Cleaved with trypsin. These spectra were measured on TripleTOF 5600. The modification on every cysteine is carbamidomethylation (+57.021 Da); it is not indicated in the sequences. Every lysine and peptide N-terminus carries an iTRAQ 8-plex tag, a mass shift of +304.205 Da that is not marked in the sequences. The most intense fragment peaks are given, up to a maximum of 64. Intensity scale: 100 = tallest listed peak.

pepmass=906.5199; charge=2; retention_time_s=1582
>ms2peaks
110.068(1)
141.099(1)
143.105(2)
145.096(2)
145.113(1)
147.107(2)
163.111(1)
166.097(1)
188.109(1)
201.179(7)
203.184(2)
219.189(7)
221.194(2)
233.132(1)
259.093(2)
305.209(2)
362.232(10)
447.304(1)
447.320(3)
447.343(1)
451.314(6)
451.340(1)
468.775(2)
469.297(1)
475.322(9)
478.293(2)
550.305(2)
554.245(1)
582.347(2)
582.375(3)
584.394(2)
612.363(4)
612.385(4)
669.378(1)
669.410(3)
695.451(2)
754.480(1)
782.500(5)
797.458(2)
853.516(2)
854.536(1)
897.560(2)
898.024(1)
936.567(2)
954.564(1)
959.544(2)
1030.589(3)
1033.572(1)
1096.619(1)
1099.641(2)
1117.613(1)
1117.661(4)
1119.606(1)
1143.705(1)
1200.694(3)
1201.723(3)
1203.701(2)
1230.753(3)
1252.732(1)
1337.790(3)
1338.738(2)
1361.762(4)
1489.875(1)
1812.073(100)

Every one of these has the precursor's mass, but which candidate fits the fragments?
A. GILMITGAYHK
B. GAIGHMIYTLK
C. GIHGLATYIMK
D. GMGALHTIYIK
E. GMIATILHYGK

Best fit: C
b and y ions with a match: 5 for A, 3 for B, 15 for C, 4 for D and 3 for E.

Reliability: very strong
Ion assignments: {"cleaved tag": 305.21, "b1": 362.23, "a2": 447.32, "y1": 451.31, "b7-H2O++": 468.78, "b2": 475.32, "b8-H2O++": 550.31, "y2": 582.35, "b3": 612.39, "y9++": 669.38, "b4": 669.41, "y3": 695.45, "b6": 853.52, "precursor-NH3++": 898.02, "b7-H2O": 936.57, "b7": 954.56, "y5": 959.54, "y6": 1030.59, "b8-H2O": 1099.64, "b8": 1117.61, "y8": 1200.69, "b10": 1361.76}